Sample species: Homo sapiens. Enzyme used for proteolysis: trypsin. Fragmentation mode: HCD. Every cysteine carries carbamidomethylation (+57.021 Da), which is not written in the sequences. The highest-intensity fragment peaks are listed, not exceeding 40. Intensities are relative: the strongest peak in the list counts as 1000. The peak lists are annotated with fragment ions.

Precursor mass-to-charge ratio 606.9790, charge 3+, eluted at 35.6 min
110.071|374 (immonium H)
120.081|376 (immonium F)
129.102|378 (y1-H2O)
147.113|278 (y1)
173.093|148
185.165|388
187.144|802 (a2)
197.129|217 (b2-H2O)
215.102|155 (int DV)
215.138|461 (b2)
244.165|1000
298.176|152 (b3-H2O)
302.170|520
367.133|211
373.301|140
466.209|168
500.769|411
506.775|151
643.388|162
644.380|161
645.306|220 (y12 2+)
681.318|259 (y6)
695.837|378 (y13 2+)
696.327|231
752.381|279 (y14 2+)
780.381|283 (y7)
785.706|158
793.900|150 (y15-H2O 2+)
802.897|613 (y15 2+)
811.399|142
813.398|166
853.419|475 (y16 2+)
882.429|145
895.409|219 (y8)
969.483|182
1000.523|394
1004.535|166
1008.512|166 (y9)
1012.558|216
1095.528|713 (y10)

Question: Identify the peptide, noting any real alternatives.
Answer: ITTLTGHSLDVGNESFK
Reliability: confident, 99%

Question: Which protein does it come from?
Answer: Dynein axonemal heavy chain 5 (DNAH5, Q8TE73), residues 1499 to 1515.

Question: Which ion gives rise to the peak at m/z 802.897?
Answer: Ion: y15 2+. m/z: 802.897. Corresponds to the last 15 residues (TLTGHSLDVGNESFK), charge 2+.